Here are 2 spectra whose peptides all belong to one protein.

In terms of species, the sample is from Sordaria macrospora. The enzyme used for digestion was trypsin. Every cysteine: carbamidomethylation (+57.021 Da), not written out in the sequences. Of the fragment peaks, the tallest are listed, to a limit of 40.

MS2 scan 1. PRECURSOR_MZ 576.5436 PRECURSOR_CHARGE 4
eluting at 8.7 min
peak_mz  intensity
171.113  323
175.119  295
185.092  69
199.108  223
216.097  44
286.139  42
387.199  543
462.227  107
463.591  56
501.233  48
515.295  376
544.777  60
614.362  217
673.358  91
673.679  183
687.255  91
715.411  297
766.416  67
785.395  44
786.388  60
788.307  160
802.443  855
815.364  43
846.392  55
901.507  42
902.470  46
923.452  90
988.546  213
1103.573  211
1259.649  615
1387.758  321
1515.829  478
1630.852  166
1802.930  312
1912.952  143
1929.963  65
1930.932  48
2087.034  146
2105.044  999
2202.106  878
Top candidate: TPSSQGDDKKGVDSVSTVKPDR (almost certain, 99%)
Identified fragments: 171.113 a2 | 175.119 y1 | 185.092 int. PS | 199.108 b2 | 216.097 int. SQ | 286.139 b3 | 387.199 y3 | 501.233 b5 | 515.295 y4 | 614.362 y5 | 715.411 y6 | 788.307 b8 | 802.443 y7 | 901.507 y8 | 988.546 y9 | 1103.573 y10 | 1259.649 y12 | 1387.758 y13 | 1802.930 y17 | 2087.034 y20-H2O | 2105.044 y20 | 2202.106 y21

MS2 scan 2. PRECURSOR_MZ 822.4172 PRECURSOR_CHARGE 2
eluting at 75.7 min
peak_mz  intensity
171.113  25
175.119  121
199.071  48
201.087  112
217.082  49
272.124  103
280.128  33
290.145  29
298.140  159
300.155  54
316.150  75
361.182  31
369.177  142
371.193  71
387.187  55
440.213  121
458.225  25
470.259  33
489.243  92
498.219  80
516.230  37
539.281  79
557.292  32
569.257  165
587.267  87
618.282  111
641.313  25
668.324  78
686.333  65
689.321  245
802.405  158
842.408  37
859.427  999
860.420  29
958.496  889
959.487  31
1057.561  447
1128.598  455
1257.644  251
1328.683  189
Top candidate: ESVAEAVVGLAEQADR (almost certain, 99%)
Identified fragments: 171.113 int. VA | 175.119 y1 | 199.071 b2-H2O | 201.087 int. AE | 217.082 b2 | 272.124 int. AEA | 290.145 y2 | 298.140 b3-H2O | 300.155 int. VAE | 316.150 b3 | 361.182 y3 | 369.177 b4-H2O | 371.193 int. VAEA | 387.187 b4 | 489.243 y4 | 498.219 b5-H2O | 516.230 b5 | 569.257 b6-H2O | 587.267 b6 | 618.282 y5 | 668.324 b7-H2O | 686.333 b7 | 689.321 y6 | 802.405 y7 | 842.408 y8-NH3 | 859.427 y8 | 958.496 y9 | 1057.561 y10 | 1128.598 y11 | 1257.644 y12 | 1328.683 y13

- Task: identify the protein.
  EDC4-like protein pdc1 beta-propeller domain-containing protein (SMACR_04128, A0A8S8ZG54).